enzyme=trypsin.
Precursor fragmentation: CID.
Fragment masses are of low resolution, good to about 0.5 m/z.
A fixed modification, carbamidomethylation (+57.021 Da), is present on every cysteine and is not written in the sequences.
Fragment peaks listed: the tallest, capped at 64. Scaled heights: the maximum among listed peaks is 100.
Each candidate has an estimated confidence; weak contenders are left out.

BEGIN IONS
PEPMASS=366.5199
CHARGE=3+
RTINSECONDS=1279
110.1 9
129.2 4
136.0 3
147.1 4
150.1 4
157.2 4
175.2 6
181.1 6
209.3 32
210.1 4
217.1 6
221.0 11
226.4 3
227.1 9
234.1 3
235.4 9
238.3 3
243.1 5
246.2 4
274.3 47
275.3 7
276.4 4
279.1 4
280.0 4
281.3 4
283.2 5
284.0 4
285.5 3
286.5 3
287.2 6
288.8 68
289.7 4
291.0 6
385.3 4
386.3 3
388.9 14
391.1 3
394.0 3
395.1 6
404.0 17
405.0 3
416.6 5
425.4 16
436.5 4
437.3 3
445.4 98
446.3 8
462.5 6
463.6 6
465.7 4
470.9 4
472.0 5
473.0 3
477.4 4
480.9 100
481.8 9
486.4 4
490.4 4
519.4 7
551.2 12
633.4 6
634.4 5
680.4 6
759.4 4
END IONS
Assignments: y1 (175.2), y4++ (274.3), y7++ (388.9), y8++ (445.4), y9++ (480.9), b2 (209.3), b6 (551.2), b7 (680.4), immonium H (110.1)
Rank 1: HAIGGDESRR
Match confidence: 0.99
Monoisotopic mass: 1096.5374 Da; Mass error: +0.5 ppm; Matched intensity: 48%; Bonds covered: 6 of 9; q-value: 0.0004; Protein match: DUF429 domain-containing protein (B9G79_13470, A0A1Z3NAM9); Location: 231-240; Measured neutral mass: 1096.538 Da